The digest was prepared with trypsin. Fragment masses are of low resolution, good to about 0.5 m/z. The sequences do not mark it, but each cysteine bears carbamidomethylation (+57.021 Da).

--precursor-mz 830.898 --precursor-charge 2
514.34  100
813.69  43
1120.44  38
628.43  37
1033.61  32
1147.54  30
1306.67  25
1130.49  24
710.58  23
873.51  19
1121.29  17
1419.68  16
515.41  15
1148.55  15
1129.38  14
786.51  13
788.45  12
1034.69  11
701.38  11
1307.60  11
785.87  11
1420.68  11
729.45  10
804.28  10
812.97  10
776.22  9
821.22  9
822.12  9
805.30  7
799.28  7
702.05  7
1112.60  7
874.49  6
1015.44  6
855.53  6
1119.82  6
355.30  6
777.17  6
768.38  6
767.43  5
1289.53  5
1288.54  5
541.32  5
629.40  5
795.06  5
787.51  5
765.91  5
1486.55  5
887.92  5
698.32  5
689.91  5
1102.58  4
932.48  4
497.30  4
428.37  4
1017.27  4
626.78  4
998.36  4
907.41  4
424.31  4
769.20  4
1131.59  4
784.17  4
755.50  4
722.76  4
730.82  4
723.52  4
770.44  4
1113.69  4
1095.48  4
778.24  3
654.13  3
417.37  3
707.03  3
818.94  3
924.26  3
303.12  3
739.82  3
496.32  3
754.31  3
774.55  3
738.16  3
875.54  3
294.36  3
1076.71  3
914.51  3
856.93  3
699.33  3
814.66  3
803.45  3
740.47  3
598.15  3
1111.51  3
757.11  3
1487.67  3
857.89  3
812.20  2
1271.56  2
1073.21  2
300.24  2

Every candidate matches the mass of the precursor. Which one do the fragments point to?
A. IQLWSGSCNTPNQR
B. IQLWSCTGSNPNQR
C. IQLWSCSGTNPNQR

C, i.e. IQLWSCSGTNPNQR.

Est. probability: 99%
Peak assignments: 355.30 b3, 417.37 y3, 496.32 y4-H2O, 497.30 y4-NH3, 514.34 y4, 515.41 y4 isotope, 541.32 b4, 628.43 y5 or b5, 701.38 y12-H2O²⁺, 710.58 y12²⁺, 729.45 y6, 768.38 y7-H2O, 786.51 y7, 787.51 y7 isotope, 788.45 b6, 855.53 y8-H2O, 873.51 y8, 874.49 y8 isotope, 914.51 b8-H2O, 932.48 b8, 1033.61 y9, 1034.69 y9 isotope, 1102.58 y10-H2O, 1120.44 y10, 1121.29 y10 isotope, 1130.49 b10-NH3, 1131.59 b10-NH3 isotope, 1147.54 b10, 1148.55 b10 isotope, 1288.54 y11-H2O, 1306.67 y11, 1307.60 y11 isotope, 1419.68 y12, 1420.68 y12 isotope